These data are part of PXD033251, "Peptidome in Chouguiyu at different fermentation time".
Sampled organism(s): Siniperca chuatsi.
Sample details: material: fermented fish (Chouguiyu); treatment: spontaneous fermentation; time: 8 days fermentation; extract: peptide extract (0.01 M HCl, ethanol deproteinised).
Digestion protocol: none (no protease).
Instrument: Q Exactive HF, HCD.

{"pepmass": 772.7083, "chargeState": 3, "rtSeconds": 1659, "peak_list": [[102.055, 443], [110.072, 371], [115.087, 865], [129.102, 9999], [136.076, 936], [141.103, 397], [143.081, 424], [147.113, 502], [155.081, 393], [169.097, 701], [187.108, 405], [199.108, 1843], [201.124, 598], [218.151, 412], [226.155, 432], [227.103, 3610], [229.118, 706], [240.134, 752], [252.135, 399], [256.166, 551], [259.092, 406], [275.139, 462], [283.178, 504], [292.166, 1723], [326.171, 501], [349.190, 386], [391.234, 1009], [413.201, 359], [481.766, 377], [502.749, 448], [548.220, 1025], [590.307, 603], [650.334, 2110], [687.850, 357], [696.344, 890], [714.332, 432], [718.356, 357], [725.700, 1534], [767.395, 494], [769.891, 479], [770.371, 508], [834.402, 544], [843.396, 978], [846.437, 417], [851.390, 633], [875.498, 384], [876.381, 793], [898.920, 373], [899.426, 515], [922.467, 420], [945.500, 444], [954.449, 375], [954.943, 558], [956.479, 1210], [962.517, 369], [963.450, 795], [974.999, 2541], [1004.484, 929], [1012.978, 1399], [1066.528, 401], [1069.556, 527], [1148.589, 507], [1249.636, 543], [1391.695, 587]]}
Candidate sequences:
1. YKVEEEFPDLSKHNNHMAK (confident)
Mods: none
Elemental formula: C102H154N28O32S
Monoisotopic mass: 2315.1005 Da
Error: +1.1 ppm
Cleavages seen: 14 of 18
Order not fixed by the main ion series: P8-D9, S11-K12, N14-H16
Fragment ions: 147.113 -> y1, 218.151 -> y2, 349.190 -> y3, 714.332 -> y6, 851.390 -> y7, 1066.528 -> y9, 590.307 -> y10 2+, 1391.695 -> y12, 696.344 -> y12 2+, 769.891 -> y13 2+, 834.402 -> y14 2+, 898.920 -> y15 2+, 963.450 -> y16 2+, 1012.978 -> y17 2+, 718.356 -> y18 3+, 292.166 -> b2, 391.234 -> b3, 129.102 -> y1-H2O, 201.124 -> y2-NH3, 954.449 -> y16-H2O 2+, 954.943 -> y16-NH3 2+, 275.139 -> b2-NH3, 1004.484 -> b8-H2O, 502.749 -> b8-H2O 2+, 326.171 -> int PDL, 413.201 -> int PDLS, 102.055 -> immonium E, 110.072 -> immonium H, 136.076 -> immonium Y, 899.426 -> y15 2+ isotope